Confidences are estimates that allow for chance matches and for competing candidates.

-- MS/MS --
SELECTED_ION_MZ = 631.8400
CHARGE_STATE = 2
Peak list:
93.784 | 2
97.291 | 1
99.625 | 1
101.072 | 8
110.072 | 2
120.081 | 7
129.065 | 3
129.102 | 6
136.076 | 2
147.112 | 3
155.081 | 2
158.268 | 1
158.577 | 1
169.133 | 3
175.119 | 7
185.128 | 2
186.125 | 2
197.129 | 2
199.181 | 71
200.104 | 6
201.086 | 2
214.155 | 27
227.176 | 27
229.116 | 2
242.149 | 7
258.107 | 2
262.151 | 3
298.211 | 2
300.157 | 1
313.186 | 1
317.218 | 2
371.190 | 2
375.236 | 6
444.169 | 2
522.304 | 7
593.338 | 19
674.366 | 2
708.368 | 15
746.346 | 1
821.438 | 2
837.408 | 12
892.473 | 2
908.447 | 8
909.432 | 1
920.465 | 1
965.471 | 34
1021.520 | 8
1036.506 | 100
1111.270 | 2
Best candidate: LIAGAEDAFISR, 99%
Modifications: none
Formula: C56H91N15O18
Theoretical neutral mass: 1261.6667 Da
Backbone bonds with an ion: 10 of 11
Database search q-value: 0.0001
Interpreted peaks:
1036.506	y10
199.181	a2
965.471	y9
227.176	b2
593.338	y5
708.368	y6
837.408	y7
908.447	y8
101.072	internal AG-CO
522.304	y4
175.119	y1
120.081	imm(F)
242.149	internal IAG
375.236	y3
200.104	internal AGA
262.151	y2
129.065	internal AG
298.211	b3
201.086	internal AE
185.128	internal IA
258.107	internal GAE
313.186	internal IAGA

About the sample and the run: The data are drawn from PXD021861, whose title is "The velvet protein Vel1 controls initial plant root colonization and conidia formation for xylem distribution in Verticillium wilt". Taxon: Verticillium dahliae JR2. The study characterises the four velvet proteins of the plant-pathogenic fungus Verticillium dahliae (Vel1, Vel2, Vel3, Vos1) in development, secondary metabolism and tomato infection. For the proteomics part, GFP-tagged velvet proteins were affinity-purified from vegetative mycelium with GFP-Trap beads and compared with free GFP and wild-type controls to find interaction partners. Sample details: strain: JR2; material: mycelium; medium: potato dextrose medium; time: 72 h growth; extract: GFP-Trap affinity pull-down. The peptides result from digestion with trypsin. These spectra were measured on Q Exactive HF. Where isotope peaks gave a fragment's charge, it was converted to its singly charged m/z.